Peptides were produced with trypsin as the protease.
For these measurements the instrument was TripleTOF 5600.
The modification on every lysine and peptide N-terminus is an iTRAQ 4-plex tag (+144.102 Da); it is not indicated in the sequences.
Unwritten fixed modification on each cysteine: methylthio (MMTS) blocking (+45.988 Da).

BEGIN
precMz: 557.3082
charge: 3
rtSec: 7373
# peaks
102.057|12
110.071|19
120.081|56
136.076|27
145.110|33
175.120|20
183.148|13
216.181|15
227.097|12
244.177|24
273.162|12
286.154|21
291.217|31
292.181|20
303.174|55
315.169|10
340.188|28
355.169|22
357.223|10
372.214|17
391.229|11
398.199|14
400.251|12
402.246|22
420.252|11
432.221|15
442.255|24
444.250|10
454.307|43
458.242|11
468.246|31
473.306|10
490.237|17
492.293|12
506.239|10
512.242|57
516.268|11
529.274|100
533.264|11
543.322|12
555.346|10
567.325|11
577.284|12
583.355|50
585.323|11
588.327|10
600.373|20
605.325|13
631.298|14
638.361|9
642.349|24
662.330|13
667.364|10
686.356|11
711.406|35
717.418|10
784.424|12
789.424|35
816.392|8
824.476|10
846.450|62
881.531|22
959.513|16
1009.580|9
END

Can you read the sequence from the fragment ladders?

The 3+ precursor at m/z 557.3082 corresponds to a neutral mass of 1668.903 Da.

From a start of water plus a proton (19.018), the y ions read from the C-terminal end:
y1 175.120: +156.102 = R
y2 303.174: +128.054 = Q
y3 432.221: +129.047 = E
y4 529.274: +97.053 = P
y5 642.349: +113.075 = L/I
y6 789.424: +147.075 = F
y7 846.450: +57.026 = G
The last y ion falls 823.46 short of MH+, which corresponds to an unresolved gap

b ladder as read from the N-terminus, with a proton (1.007) as the base:
b1 244.177: +243.170 = V with the terminal +144.10
b3 454.307: +210.130 = a gap that may be L/I + P (this step gives no order)
b4 583.355: +129.048 = E
b5 711.406: +128.051 = Q
b7 881.531: +170.125 = a gap that may be A + V, or G + L/I (this step gives no order)

b 711.406 plus y 846.450 differs from the neutral mass plus two protons by 113.06 = L/I

The steps fix V[210.130]EQLGFLPEQR, where a mass stands for residues that they leave open. Each L may be isoleucine.

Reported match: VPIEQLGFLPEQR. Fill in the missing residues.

Gap 210.130 -> PI (210.137)
The whole peptide comes to 1668.932 Da, against 1668.903 measured.

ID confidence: 99%
Interpreted peaks:
175.120 y1
303.174 y2
432.221 y3
529.274 y4
642.349 y5
789.424 y6
846.450 y7
959.513 y8
244.177 b1
454.307 b3
583.355 b4
711.406 b5
881.531 b7
286.154 y2-NH3
512.242 y4-NH3
216.181 a1
340.188 internal PIE
468.246 internal PIEQ
120.081 Imm-F
145.110 tag ion